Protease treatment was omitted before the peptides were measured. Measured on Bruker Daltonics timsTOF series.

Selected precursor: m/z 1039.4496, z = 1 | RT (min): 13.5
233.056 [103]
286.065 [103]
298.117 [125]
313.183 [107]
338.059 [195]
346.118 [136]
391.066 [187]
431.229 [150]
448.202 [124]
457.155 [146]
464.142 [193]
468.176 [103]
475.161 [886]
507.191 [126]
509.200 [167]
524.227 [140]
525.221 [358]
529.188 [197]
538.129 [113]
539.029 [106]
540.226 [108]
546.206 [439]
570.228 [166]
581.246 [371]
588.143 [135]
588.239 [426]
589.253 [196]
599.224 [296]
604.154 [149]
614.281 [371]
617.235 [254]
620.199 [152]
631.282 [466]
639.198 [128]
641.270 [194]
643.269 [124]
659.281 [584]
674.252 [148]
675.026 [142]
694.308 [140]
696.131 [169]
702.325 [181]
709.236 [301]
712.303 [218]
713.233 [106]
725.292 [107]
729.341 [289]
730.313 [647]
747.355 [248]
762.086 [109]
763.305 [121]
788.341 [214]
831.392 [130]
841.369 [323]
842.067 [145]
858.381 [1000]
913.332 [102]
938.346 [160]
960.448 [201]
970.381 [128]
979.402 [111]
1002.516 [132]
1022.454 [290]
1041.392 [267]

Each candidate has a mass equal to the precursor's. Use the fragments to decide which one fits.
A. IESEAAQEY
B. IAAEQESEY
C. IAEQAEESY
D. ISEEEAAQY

Pick D, ISEEEAAQY. The b and y ion matches total 3 for A, 2 for B, 1 for C and 5 for D.

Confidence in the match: 99%
Ions assigned:
y5	581.246
b5	588.239
b6	659.281
b7	730.313
b8	858.381
b5-H2O	570.228
b6-H2O	641.270
b7-H2O	712.303
a6	631.282
a7	702.325
internal SEE	346.118
internal SEEE	475.161